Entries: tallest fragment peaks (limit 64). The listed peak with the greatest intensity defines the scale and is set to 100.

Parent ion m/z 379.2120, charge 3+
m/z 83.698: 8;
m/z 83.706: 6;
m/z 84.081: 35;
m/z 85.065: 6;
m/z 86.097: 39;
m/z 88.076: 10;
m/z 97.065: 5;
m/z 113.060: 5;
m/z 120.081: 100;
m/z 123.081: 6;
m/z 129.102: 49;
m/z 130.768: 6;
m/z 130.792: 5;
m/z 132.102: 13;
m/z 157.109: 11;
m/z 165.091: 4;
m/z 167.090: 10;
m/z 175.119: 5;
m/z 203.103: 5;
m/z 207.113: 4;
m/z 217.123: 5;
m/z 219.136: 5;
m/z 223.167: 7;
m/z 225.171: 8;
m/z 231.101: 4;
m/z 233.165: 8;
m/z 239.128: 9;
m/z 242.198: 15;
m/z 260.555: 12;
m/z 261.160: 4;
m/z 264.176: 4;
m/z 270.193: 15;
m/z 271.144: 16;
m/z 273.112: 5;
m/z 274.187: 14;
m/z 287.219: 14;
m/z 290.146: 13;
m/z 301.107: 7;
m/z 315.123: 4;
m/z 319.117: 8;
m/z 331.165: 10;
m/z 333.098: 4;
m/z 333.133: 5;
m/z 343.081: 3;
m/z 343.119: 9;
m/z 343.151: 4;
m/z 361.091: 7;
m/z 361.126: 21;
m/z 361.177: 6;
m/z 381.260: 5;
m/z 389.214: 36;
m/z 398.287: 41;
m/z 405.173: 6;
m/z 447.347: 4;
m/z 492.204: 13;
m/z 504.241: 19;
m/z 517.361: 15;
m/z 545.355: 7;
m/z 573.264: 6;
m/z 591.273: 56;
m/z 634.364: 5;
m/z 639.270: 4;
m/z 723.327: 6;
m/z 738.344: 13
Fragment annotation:
imm(K-NH3): 84.081
imm(L/I): 86.097
imm(F): 120.081
a2: 242.198
b4-H2O(2+): 264.176
b2: 270.193
y2: 274.187
b3-NH3: 381.260
y3: 389.214
b3: 398.287
y4: 504.241
a4: 517.361
b4: 545.355
y5-H2O: 573.264
y5: 591.273
y6: 738.344
Match: RIKFSDDRV (prob. 99%)
Formula: C49H82N16O15 | Theoretical neutral mass: 1134.6146 Da | Mass error: -0.3 ppm | Species: Homo sapiens

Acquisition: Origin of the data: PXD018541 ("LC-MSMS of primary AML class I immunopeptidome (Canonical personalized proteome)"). The sample analysed here came from Homo sapiens. Conditions of this sample: material: leukemic blasts; clinical group: acute myeloid leukemia; extract: MHC class I peptides. The spectra come from peptides that were not subjected to protease digestion. The mass spectrometer used for acquisition was Q Exactive HF.